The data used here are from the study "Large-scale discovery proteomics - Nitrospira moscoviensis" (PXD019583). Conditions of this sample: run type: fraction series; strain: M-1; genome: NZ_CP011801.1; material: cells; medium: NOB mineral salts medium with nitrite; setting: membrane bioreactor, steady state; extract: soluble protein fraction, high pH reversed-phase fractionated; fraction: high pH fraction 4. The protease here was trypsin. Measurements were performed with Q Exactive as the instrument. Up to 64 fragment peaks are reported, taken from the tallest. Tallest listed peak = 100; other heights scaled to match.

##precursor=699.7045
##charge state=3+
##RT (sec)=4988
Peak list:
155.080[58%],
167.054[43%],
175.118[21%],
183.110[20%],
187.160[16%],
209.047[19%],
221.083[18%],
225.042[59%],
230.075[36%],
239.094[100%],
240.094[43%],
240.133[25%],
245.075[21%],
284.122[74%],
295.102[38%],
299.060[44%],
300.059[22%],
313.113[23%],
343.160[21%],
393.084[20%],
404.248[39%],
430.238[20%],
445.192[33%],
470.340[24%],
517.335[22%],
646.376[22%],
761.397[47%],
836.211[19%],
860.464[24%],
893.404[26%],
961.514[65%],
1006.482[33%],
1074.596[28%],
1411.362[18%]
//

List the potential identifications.
GPELDNIGNLLTVDEIKEK, 99%

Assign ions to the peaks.
| m/z | ion |
|---|---|
| 404.248 | y3 |
| 517.335 | y4 |
| 646.376 | y5 |
| 761.397 | y6 |
| 860.464 | y7 |
| 961.514 | y8 |
| 1074.596 | y9 |
| 155.080 | b2 |
| 284.122 | b3 |
| 893.404 | b9-17 |
| 1006.482 | b10-17 |
| 343.160 | int(LDN) |
| 445.192 | int(TVDE) |

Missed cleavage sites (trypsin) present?
1 left uncut: after K17.

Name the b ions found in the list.
b2 and b3.

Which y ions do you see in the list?
y3, y4, y5, y6, y7, y8 and y9.